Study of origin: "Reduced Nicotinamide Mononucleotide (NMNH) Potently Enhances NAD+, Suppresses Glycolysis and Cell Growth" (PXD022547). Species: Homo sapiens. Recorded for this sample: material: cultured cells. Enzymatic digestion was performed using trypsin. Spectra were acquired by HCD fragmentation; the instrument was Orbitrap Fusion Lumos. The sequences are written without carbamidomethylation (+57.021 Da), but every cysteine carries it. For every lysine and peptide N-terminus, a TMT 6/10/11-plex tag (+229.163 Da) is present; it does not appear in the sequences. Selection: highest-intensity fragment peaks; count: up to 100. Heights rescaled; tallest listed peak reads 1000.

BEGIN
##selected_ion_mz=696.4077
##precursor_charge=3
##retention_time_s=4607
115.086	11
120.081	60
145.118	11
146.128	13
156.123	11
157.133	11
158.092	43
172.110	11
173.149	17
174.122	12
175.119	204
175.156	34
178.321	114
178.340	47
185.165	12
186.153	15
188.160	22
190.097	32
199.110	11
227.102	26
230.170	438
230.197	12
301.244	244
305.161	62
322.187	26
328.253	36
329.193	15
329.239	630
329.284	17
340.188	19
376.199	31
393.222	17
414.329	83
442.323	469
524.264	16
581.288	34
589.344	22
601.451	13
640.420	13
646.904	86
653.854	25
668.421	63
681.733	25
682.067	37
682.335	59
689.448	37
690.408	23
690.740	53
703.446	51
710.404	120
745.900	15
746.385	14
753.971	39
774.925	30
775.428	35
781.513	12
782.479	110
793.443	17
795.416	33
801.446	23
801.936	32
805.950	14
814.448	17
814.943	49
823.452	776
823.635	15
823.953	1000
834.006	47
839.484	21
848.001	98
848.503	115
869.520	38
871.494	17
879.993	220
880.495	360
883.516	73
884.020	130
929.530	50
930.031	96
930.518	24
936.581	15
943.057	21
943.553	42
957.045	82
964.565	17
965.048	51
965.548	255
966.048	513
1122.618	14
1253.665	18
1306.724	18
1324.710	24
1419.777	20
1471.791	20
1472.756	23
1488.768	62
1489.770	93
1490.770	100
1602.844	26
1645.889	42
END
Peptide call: VIPELN(-nh3)GKLTGMAFR
Posterior probability: 0.75
Other candidates: something else, probability 0.25
Peak labels:
175.119,y1
322.187,y2
393.222,y3
524.264,y4
581.288,y5
682.335,y6
795.416,y7
1306.724,y10
653.854,y10(2+)
710.404,y11(2+)
774.925,y12(2+)
1645.889,y13
823.452,y13(2+)
879.993,y14(2+)
329.239,b1
442.323,b2
668.421,b4
781.513,b5
646.904,b8(2+)
703.446,b9(2+)
753.971,b10(2+)
782.479,b11(2+)
848.001,b12(2+)
883.516,b13(2+)
957.045,b14(2+)
158.092,y1-NH3
305.161,y2-NH3
376.199,y3-NH3
814.448,y13-H2O(2+)
814.943,y13-NH3(2+)
839.484,b12-NH3(2+)
301.244,a1
414.329,a2
640.420,a4
690.408,precursor-H2O(3+)
690.740,precursor-NH3(3+)
199.110,int. PE-CO
227.102,int. PE
340.188,int. IPE
120.081,immonium F
230.170,cleaved tag
775.428,y12(2+) 13C
823.953,y13(2+) 13C
848.503,b12(2+) 13C
880.495,y14(2+) 13C
884.020,b13(2+) 13C